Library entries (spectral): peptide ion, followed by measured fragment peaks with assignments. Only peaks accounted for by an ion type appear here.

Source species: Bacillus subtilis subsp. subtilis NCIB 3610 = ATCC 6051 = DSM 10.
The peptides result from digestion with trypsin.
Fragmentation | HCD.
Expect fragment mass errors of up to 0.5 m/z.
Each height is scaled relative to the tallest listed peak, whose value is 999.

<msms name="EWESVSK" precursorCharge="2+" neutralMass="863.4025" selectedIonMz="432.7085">
<peak_mz>216.10 234.11 288.10 298.12 316.21 333.26 402.23 420.20 421.18 427.14 549.18 550.09 735.40</peak_mz>
<RelativeIntensity>209 999 184 780 126 338 57 998 151 116 896 176 107</RelativeIntensity>
<assignment>"y(2)-H2O" "y(2)" "a(2)" "b(2)-H2O" "b(2) or y(3)-NH3" "y(3)" "y(4)-H2O" "y(4)" "y(4) M+1" "b(3)-H2O" "y(5)" "y(5) M+1" "y(6)"</assignment>
</msms>
Conf.: 99%

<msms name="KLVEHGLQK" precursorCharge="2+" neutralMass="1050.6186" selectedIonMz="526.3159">
<peak_mz>214.14 223.17 225.12 242.17 257.11 313.31 323.32 324.25 341.18 388.21 444.97 446.15 452.16 462.27 517.14 582.13 711.21 712.34 777.29 810.38 811.30 923.60</peak_mz>
<RelativeIntensity>142 214 379 297 244 161 129 171 365 242 802 186 172 687 626 506 580 175 312 999 417 846</RelativeIntensity>
<assignment>"a(2)" "y(4)++" "b(2)-NH3" "b(2)" "y(2)-H2O" "a(3)" "b(3)-H2O" "b(3)-NH3" "b(3)" "y(3)" "y(4)" "y(4) M+1" "b(4)-H2O" "y(8)++" "parent-H2O++" "y(5)" "y(6)" "y(6) M+1" "b(7)" "y(7)" "y(7) M+1" "y(8)"</assignment>
</msms>
Conf.: 99%